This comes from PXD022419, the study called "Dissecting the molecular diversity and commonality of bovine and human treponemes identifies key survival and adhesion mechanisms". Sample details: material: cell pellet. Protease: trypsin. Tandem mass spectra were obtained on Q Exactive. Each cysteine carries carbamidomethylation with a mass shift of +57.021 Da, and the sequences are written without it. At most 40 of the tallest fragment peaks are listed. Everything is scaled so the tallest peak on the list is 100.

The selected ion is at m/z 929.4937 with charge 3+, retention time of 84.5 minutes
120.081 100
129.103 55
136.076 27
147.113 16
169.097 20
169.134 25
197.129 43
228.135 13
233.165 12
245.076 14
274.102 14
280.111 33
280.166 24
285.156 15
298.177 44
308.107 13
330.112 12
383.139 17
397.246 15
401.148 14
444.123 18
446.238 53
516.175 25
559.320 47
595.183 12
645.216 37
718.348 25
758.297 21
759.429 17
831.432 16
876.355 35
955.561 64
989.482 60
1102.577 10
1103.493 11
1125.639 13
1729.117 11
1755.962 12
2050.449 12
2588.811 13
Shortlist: {"CFGDDPALIGGIAFINGIPVTVIGNQK": "high"}
Mods: only the fixed ones; Calculated mass: 2785.4473 Da; Precursor error: +4.3 ppm; Backbone bonds with an ion: 9 of 26; Stretches of unproven order: C1-F2, G3-D5, P6-L8, I9-G11, I12-I18, P19-V20, T21-V22, G24-Q26
Explained peaks: 147.113 y1 +K | 446.238 y4 +GNQ | 559.320 y5 +I | 280.166 y5(2+) | 759.429 y7 +TV | 955.561 y9 +PV | 308.107 b2 +CF | 595.183 b5 +GDD | 876.355 b8 +PAL | 1103.493 b11 +IGG | 129.103 y1-18 | 280.111 a2 | 169.097 int PA | 169.134 int PV-28 | 197.129 int PV | 228.135 int IN | 285.156 int ING | 298.177 int PVT | 397.246 int PVTV | 120.081 F immonium